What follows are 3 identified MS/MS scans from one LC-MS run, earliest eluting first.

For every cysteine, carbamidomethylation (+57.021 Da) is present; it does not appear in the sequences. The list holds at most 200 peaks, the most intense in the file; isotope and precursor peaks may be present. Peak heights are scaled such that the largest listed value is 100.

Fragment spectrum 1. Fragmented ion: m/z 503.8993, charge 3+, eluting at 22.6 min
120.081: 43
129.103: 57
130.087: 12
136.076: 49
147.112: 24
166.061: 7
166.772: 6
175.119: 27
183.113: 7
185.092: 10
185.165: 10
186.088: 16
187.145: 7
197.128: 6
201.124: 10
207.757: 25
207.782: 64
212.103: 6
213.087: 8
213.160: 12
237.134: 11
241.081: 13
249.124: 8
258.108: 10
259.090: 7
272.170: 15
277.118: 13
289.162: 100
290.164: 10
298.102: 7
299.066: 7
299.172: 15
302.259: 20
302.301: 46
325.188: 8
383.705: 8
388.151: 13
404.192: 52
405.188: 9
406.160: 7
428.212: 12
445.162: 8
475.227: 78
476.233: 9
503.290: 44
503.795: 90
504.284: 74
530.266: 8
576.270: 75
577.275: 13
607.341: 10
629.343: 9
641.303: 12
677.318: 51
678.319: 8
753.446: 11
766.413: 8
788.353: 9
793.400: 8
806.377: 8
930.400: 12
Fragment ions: y1 at 175.119, y2 at 289.162, y3 at 404.192, y4 at 475.227, y5 at 576.270, y6 at 677.318, y7 at 806.377, b3 at 299.172, b4 at 428.212, y7-18 at 788.353, int(GQ) at 186.088, int(EF-28) at 249.124, int(QE) at 258.108, int(EF) at 277.118, int(EFE-18) at 388.151, int(EFE) at 406.160, F immonium at 120.081, y2 isotope at 290.164, y4 isotope at 476.233, y5 isotope at 577.275, y6 isotope at 678.319
Possible identities:
#1 LGQEFEETTADNR, confident

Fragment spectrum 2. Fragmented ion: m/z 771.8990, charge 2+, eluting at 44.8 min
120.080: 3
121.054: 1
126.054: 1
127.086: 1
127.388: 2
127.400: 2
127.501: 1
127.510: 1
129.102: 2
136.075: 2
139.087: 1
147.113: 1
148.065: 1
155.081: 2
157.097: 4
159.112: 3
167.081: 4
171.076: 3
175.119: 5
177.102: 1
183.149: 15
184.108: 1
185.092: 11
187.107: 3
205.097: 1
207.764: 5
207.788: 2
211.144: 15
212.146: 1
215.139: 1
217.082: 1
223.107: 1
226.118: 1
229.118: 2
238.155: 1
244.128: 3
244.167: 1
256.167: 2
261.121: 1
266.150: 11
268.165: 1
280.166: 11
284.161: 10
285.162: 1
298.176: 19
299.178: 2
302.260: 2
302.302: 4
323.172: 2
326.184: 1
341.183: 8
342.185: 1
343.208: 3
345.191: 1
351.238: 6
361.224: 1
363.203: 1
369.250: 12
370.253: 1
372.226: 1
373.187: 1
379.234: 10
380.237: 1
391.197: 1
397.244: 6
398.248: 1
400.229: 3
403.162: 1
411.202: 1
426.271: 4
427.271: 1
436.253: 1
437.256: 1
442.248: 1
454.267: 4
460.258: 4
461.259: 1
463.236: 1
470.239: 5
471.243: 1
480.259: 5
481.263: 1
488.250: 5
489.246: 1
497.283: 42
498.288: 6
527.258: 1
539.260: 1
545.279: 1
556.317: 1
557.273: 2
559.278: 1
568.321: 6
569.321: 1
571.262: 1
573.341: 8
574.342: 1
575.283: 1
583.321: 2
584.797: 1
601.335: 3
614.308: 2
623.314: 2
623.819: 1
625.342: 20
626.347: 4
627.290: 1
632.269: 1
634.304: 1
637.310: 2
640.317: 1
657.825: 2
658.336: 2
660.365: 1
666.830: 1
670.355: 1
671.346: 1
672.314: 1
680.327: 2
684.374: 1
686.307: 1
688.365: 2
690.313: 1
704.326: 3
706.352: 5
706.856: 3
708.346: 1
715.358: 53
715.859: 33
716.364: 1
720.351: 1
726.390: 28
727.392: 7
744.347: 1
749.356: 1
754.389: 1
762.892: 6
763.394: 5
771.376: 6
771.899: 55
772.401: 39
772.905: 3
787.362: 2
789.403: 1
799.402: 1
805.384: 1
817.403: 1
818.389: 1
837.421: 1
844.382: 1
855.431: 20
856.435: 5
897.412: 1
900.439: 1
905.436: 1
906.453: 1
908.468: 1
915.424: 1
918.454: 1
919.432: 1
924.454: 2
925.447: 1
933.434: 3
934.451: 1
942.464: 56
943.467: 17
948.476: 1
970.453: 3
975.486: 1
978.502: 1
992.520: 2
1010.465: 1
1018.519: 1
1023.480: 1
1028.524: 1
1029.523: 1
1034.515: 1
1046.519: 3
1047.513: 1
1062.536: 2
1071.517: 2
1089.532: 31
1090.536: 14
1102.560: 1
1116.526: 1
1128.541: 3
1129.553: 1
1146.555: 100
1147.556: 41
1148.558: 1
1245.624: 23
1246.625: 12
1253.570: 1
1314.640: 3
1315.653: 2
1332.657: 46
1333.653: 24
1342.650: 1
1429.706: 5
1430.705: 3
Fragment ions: y1 at 175.119, y3 at 343.208, y4 at 400.229, y5 at 497.283, y6 at 568.321, y7 at 625.342, y8 at 726.390, y9 at 855.431, y10 at 942.464, y11 at 1089.532, y12 at 1146.555, y13 at 1245.624, y13(2+) at 623.314, y14 at 1332.657, y14(2+) at 666.830, y15 at 1429.706, y15(2+) at 715.358, b2 at 211.144, b3 at 298.176, b4 at 397.244, b5 at 454.267, b6 at 601.335, b7 at 688.365, b8 at 817.403, b9 at 918.454, b10 at 975.486, b11 at 1046.519, y3-17 at 326.184, y5-17 at 480.259, y9-18 at 837.421, y10-18 at 924.454, y11-18 at 1071.517, y12-18 at 1128.541, y13-18(2+) at 614.308, y14-18 at 1314.640, y14-18(2+) at 657.825, y15-18(2+) at 706.352, b3-18 at 280.166, b4-18 at 379.234, b5-18 at 436.253, b6-18 at 583.321, b7-18 at 670.355, b8-18 at 799.402, b9-18 at 900.439, a2 at 183.149, a4 at 369.250, a5 at 426.271, a6 at 573.341, a11 at 1018.519, prec-18(2+) at 762.892, prec(2+) at 771.899, int(PG-28) at 127.086, int(VG-28) at 129.102, int(PG) at 155.081, int(VG) at 157.097, int(SV-28) at 159.112, int(PS-18) at 167.081, int(GF-28) at 177.102, int(PS) at 185.092, int(SV) at 187.107, int(GF) at 205.097, int(SE) at 217.082, int(GAP) at 226.118, int(SVG) at 244.128, int(PSV-18) at 266.150, int(PSV) at 284.161, int(APGP) at 323.172, int(PSVG) at 341.183, int(SVGF) at 391.197, int(PSVGF) at 488.250, int(PSVGFS) at 575.283, F immonium at 120.080, b2 isotope at 212.146, int(PSV) isotope at 285.162, b3 isotope at 299.178, int(PSVG) isotope at 342.185, a4 isotope at 370.253, b4-18 isotope at 380.237, b4 isotope at 398.248, a5 isotope at 427.271, y5-17 isotope at 481.263, y5 isotope at 498.288, y6 isotope at 569.321, a6 isotope at 574.342, y13(2+) isotope at 623.819, y7 isotope at 626.347, y15-18(2+) isotope at 706.856, y15(2+) isotope at 715.859, y15(2+) 2nd isotope at 716.364, y8 isotope at 727.392, prec-18(2+) isotope at 763.394, prec(2+) isotope at 772.401, prec(2+) 2nd isotope at 772.905, y9 isotope at 856.435, y10 isotope at 943.467, b11 isotope at 1047.513, y11 isotope at 1090.536, y12-18 isotope at 1129.553, y12 isotope at 1147.556, y12 2nd isotope at 1148.558, y13 isotope at 1246.625, y14-18 isotope at 1315.653, y14 isotope at 1333.653, y15 isotope at 1430.705
Possible identities:
#1 LPSVGFSETGAPGPAR, confident

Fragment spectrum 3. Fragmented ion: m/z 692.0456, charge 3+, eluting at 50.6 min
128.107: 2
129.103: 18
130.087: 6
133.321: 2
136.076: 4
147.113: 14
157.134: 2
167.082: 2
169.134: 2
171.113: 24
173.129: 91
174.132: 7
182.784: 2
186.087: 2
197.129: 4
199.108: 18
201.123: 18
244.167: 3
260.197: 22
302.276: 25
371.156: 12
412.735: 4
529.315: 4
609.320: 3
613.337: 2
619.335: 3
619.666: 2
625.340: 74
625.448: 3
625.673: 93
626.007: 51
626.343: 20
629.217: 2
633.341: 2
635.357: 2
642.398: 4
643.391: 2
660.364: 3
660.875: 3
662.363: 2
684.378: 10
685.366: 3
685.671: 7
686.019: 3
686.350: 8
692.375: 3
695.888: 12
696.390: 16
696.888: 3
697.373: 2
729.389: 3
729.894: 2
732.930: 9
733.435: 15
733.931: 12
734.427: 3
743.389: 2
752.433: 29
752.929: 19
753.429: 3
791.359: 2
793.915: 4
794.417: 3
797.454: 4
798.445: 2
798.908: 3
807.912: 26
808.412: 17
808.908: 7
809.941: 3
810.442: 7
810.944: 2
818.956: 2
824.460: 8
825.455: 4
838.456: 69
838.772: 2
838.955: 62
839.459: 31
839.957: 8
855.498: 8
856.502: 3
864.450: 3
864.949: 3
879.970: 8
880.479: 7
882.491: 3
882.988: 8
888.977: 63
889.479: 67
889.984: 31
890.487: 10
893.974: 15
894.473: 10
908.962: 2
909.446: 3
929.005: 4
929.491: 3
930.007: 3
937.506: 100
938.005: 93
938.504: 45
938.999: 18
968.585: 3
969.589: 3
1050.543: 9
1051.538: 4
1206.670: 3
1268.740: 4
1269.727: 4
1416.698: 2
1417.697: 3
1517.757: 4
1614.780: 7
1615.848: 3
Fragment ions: y1 at 147.113, y2 at 260.197, y5 at 609.320, y10 at 1050.543, y12(2+) at 660.364, y13(2+) at 695.888, y14(2+) at 752.433, y15(2+) at 809.941, y16(2+) at 838.456, y17(2+) at 888.977, y18(2+) at 937.506, y18(3+) at 625.340, b2 at 201.123, y1-18 at 129.103, y1-17 at 130.087, y17-18(2+) at 879.970, y18-17(2+) at 929.005, a2 at 173.129, int(VP-28) at 169.134, int(PT-28) at 171.113, int(VP) at 197.129, int(PT) at 199.108, int(PTGD) at 371.156, Y immonium at 136.076, a2 isotope at 174.132, y18(3+) isotope at 625.673, y18(3+) 2nd isotope at 626.007, y18(3+) 3rd isotope at 626.343, y13(2+) isotope at 696.390, y13(2+) 2nd isotope at 696.888, y14(2+) isotope at 752.929, y14(2+) 2nd isotope at 753.429, y16(2+) isotope at 838.955, y16(2+) 2nd isotope at 839.459, y16(2+) 3rd isotope at 839.957, y17-18(2+) isotope at 880.479, y17(2+) isotope at 889.479, y17(2+) 2nd isotope at 889.984, y17(2+) 3rd isotope at 890.487, y18(2+) isotope at 938.005, y18(2+) 2nd isotope at 938.504, y18(2+) 3rd isotope at 938.999, y10 isotope at 1051.538
Possible identities:
#1 TVPTGDLALRPGTVSGYEIK, confident

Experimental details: organism=Homo sapiens. Recorded for this sample: material: sural nerve. enzyme=trypsin. Setup: Q Exactive HF, HCD.